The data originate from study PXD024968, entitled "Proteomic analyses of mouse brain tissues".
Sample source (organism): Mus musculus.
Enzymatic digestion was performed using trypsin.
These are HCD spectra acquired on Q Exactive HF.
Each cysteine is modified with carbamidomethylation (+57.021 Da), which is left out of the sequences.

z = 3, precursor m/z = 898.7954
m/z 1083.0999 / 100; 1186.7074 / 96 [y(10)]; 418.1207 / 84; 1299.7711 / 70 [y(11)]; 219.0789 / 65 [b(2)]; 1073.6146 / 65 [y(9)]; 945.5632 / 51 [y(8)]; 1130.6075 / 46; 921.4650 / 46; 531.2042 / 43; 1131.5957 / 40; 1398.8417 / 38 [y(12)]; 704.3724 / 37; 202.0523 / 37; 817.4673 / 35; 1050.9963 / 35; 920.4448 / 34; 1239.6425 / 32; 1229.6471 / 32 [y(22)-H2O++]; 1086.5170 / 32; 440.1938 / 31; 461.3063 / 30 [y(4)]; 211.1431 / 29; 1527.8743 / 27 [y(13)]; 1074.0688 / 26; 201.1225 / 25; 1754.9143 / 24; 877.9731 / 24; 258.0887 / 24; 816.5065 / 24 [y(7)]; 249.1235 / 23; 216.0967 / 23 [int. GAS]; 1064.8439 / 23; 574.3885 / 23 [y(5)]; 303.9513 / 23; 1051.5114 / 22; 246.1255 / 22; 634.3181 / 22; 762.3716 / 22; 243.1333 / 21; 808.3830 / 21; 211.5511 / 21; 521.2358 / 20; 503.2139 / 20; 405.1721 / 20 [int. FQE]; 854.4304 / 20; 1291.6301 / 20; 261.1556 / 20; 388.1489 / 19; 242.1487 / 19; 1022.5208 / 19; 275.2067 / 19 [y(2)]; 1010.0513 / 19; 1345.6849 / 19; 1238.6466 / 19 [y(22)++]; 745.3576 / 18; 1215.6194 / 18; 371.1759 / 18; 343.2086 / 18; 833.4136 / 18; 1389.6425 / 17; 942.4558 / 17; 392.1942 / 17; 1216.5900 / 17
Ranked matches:
1. AM(ox)SQDGASQFQEVILQELELSVKK [strong]
Modified residues: oxidation on M2 | Mass error: +2.3 ppm | Explained intensity: 31% | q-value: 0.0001 | From protein: UTP--glucose-1-phosphate uridylyltransferase (Ugp2, Q91ZJ5) | Species: Mus musculus | Measured neutral mass: 2693.364 Da